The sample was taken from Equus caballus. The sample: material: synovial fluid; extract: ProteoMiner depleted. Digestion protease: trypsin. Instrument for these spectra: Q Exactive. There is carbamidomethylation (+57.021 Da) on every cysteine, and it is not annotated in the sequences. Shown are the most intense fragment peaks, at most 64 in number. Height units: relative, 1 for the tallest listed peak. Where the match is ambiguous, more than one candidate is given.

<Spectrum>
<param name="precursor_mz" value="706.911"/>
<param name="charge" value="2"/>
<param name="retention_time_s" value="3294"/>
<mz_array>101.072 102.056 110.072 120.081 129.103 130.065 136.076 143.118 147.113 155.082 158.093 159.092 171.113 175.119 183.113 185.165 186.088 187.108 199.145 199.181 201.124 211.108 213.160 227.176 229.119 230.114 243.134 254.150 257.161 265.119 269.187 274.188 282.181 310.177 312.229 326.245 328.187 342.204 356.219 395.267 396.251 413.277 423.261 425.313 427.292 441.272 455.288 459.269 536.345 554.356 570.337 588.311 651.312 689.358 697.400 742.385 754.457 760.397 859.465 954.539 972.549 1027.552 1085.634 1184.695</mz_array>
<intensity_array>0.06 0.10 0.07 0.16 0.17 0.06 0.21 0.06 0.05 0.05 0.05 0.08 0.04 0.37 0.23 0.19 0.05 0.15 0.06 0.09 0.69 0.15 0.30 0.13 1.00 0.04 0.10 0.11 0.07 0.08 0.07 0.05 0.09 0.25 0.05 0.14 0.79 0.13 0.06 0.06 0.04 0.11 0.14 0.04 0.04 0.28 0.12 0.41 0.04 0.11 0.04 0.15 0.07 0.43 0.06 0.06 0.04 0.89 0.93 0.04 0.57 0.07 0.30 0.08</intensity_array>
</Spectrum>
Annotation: 229.12 -> b2, 859.47 -> y8, 760.40 -> y7, 328.19 -> b3, 201.12 -> a2, 972.55 -> y9, 689.36 -> y6, 459.27 -> y4, 175.12 -> y1, 213.16 -> int(VL), 1085.63 -> y10, 441.27 -> b4, 310.18 -> b3-18, 185.17 -> int(VL-28), 588.31 -> y5, 211.11 -> b2-18, 326.25 -> int(VLL), 423.26 -> b4-18, 227.18 -> int(LL), 554.36 -> b5, 413.28 -> a4, 102.06 -> a1, 199.18 -> int(LL-28), 1184.70 -> y11, 257.16 -> y2-17, 199.15 -> int(VV), 742.39 -> y7-18, 101.07 -> Imm-Q, 143.12 -> int(VA-28), 158.09 -> y1-17, 312.23 -> int(VVL), 274.19 -> y2, 186.09 -> int(GQ), 425.31 -> int(VVLL), 171.11 -> int(VA), 536.35 -> b5-18
Putative IDs: {"EVVLLVATEGQVR": "99%"}
Theoretical neutral mass: 1411.8035 Da | Bond coverage: 10 of 12 | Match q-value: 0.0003 | Observed mass: 1411.807 Da | Order not shown by the fragments: E1-V2, G10-Q11